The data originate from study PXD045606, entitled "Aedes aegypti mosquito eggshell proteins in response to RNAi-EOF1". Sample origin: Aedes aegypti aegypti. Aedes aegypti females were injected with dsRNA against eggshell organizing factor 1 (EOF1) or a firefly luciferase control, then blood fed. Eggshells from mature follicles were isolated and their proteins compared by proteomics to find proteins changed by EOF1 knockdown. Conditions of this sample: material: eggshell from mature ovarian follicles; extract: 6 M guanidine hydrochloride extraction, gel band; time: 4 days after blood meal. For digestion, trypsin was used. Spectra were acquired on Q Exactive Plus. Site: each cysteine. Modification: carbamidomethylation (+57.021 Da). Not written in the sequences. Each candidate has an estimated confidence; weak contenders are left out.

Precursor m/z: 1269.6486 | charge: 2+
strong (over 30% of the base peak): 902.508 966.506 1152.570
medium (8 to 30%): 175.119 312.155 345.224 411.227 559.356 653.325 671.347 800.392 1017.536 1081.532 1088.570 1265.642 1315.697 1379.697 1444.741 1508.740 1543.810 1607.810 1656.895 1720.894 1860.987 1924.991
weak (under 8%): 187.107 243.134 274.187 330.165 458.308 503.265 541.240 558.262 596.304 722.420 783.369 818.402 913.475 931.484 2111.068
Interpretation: ELSVGQGFIVENIADPM[+15.9949]YTLAVR
Probability: 99%
Mods: oxidation on M17
Molecular formula: C113H180N28O36S
Backbone bonds with an ion: 16 of 22
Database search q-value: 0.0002
Precursor neutral mass: 2537.283 Da
Ion assignments: 966.506 = y8, 902.508 = y8-CH4SO, 1152.570 = y10, 1508.740 = y13, 1607.810 = y14, 1081.532 = y9, 1543.810 = y14-CH4SO, 1379.697 = y12, 1444.741 = y13-CH4SO, 653.325 = b7-H2O, 175.119 = y1, 1088.570 = y10-CH4SO, 312.155 = b3-H2O, 800.392 = b8-H2O, 1720.894 = y15, 345.224 = y3, 1315.697 = y12-CH4SO, 559.356 = y5, 411.227 = b4-H2O, 1924.991 = y17, 1656.895 = y15-CH4SO, 1017.536 = y9-CH4SO, 1860.987 = y17-CH4SO, 818.402 = b8, 458.308 = y4, 913.475 = b9-H2O, 274.187 = y2, 330.165 = b3, 722.420 = y6, 931.484 = b9, 243.134 = b2, 596.304 = b6-H2O, 187.107 = int SV